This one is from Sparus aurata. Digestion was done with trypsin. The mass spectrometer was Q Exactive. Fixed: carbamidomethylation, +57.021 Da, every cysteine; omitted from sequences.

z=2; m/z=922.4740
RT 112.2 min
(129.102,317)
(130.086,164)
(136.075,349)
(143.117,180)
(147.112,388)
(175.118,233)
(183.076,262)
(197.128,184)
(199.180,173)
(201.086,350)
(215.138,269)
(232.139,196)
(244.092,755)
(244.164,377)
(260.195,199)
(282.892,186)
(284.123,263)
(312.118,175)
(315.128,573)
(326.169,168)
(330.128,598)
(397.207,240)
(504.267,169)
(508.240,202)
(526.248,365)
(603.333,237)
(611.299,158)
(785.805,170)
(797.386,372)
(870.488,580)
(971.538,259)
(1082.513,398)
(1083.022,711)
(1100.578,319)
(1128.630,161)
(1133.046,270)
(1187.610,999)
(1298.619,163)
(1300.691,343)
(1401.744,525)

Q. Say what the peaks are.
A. y1 147.112, y2 260.195, y4 504.267, y5 603.333, y8 870.488, y9 971.538, y10 1100.578, y11 1187.610, y12 1300.691, y13 1401.744, b2 201.086, b3 330.128, y1-H2O 129.102, y1-NH3 130.086, b2-H2O 183.076, b3-H2O 312.118, b5-H2O 526.248, int. IT-H2O 197.128, int. IT 215.138, int. PAVVED 611.299

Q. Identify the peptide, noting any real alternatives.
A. EAEITLSETPAVVEDIK (prob. 90%)

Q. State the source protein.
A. Niban apoptosis regulator 1a (niban1a, A0A671URX7), residues 738 to 754.

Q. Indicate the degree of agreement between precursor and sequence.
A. Taking 922.4804 as the calculated m/z, the error equals -6.9 ppm.